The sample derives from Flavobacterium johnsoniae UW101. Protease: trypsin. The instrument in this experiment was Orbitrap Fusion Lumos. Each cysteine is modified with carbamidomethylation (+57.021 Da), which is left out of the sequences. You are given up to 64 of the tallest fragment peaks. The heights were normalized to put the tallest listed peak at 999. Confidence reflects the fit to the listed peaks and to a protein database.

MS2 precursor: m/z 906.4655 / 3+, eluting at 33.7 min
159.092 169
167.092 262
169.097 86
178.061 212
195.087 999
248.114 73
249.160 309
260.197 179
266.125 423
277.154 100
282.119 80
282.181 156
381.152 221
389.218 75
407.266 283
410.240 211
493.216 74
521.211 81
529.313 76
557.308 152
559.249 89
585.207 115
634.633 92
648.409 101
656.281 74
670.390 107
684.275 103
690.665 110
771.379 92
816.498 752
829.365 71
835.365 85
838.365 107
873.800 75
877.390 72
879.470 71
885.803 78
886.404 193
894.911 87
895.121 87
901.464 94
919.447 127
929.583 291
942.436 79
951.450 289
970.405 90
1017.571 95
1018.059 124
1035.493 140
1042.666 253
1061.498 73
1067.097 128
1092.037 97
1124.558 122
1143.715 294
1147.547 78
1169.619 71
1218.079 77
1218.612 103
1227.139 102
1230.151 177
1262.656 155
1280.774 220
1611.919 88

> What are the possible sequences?
GHADGM(+15.99)VSGAAHTTQHTILPALQFIK
Match confidence: high
Close rivals: none

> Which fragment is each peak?
y2 at 260.197, y3 at 407.266, y5 at 648.409, y7 at 816.498, y8 at 929.583, y9 at 1042.666, y10 at 1143.715, y11 at 1280.774, y20²⁺ at 1067.097, b2 at 195.087, b3 at 266.125, b4 at 381.152, b6 at 585.207, b7 at 684.275, b11 at 970.405, b17²⁺ at 838.365, b18²⁺ at 894.911, b19²⁺ at 951.450, b21²⁺ at 1035.493, b22²⁺ at 1092.037, b3-H2O at 248.114, b6-CH4SO at 521.211, b10-CH4SO at 835.365, b17-H2O²⁺ at 829.365, b19-H2O²⁺ at 942.436, b23-NH3²⁺ at 1147.547, a2 at 167.092, a7 at 656.281, internal PA at 169.097, internal LPA at 282.181, internal LQF at 389.218, internal PALQ at 410.240, internal PALQF at 557.308, internal PALQFI at 670.390

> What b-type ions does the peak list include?
b2, b3, b4, b6, b7, b11, b17, b18, b19, b21 and b22.

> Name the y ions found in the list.
y2, y3, y5, y7, y8, y9, y10, y11 and y20.

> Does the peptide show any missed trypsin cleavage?
No site was missed.

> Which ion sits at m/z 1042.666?
At m/z 1042.666: y9, corresponding to the last 9 residues (ILPALQFIK), charge 1+.